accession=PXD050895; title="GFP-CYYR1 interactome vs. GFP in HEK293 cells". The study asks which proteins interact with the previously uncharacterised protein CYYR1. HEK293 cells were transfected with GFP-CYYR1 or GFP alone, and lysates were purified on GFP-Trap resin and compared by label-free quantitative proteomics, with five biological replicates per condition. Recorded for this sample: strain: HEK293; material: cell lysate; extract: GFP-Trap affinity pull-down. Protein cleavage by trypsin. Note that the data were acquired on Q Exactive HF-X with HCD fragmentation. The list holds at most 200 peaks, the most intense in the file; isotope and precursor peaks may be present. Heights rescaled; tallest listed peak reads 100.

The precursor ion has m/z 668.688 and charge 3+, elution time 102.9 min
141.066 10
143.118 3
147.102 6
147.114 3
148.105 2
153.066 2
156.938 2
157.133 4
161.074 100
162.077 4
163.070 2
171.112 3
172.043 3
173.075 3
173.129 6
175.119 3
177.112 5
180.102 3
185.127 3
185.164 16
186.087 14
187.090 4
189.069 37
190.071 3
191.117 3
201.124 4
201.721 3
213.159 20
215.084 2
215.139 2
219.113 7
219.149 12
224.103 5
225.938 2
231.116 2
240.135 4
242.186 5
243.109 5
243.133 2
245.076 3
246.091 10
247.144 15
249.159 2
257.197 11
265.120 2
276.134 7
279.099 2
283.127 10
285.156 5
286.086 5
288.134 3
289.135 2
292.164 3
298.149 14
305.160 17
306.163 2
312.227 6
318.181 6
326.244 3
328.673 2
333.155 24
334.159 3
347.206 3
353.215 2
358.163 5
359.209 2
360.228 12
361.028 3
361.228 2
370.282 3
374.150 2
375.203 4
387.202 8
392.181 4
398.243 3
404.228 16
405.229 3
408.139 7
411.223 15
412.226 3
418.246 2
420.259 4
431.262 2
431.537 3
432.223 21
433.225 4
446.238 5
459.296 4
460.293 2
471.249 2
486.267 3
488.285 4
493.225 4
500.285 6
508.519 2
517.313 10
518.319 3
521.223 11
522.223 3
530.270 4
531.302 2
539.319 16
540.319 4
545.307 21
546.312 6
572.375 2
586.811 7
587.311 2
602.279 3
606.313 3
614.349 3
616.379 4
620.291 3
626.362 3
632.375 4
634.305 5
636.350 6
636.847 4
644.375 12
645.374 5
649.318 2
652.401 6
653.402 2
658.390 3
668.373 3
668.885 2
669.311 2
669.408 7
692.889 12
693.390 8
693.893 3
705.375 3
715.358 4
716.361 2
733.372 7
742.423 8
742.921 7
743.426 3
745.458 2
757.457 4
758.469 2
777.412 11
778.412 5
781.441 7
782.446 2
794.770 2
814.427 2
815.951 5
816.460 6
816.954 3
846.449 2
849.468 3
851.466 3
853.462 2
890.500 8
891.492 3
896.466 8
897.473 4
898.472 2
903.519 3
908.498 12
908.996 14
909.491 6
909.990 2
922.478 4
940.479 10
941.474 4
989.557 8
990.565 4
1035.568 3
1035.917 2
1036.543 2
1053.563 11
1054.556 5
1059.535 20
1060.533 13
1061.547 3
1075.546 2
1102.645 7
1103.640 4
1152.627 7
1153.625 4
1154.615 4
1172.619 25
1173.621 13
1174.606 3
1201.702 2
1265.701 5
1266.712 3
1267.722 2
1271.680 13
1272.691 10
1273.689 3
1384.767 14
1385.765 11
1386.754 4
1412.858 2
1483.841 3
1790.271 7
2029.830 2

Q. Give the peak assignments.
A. y2+ (283.13), y3+ (411.22), y4+ (539.32), y5+ (652.40), y6+ (781.44), y7+ (896.47), y8+ (1059.54), y8++ (530.27), y9+ (1172.62), y9++ (586.81), y10+ (1271.68), y10++ (636.35), y11+ (1384.77), y11++ (692.89), y12+ (1483.84), y12++ (742.42), y13++ (815.95), y14++ (851.47), y16++ (908.50), b2+ (189.07), b3+ (246.09), b5+ (374.15), b6+ (521.22), b7+ (620.29), b8+ (733.37), y2-H2O+ (265.12), b7-H2O+ (602.28), b8-H2O+ (715.36), b9-H2O+ (814.43), a2+ (161.07), a6+ (493.23), a8+ (705.38), internal VL-CO (185.16), internal GGA (186.09), internal AF-CO (191.12), internal VL (213.16), internal EI-CO (215.14), internal AF (219.11), internal FV-CO (219.15), internal IK (242.19), internal EI (243.13), internal DE (245.08), internal FV (247.14), internal KK (257.20), internal GAF (276.13), internal YD (279.10), internal KY (292.16), internal VLV (312.23), internal AFV (318.18), internal LVL (326.24), internal GGAF (333.16), internal DEI (358.16), internal FVL (360.23), internal IKK (370.28), internal GAFV (375.20), internal LYD (392.18), internal YDE (408.14), internal KKY (420.26), internal AFVL (431.26), internal FVLV (459.30), a2+ iso1 (162.08), internal GGA iso1 (187.09), b2+ iso1 (190.07), internal GGAF iso1 (334.16), internal FVL iso1 (361.23), y3+ iso1 (412.23), b6+ iso1 (522.22), y4+ iso1 (540.32), y9++ iso1 (587.31), y10++ iso1 (636.85), y5+ iso1 (653.40), y11++ iso1 (693.39), y11++ iso2 (693.89), b8-H2O+ iso1 (716.36), y12++ iso1 (742.92), y12++ iso2 (743.43), y6+ iso1 (782.45), y13++ iso1 (816.46), y13++ iso2 (816.95), y7+ iso1 (897.47), y7+ iso2 (898.47), y16++ iso1 (909.00), y16++ iso2 (909.49), y16++ iso3 (909.99), y8+ iso1 (1060.53), y9+ iso1 (1173.62), y10+ iso1 (1272.69), y10+ iso2 (1273.69), y11+ iso1 (1385.77)

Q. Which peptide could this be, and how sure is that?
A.
1) GMGGAFVLVLYDEIKKYT [0.99]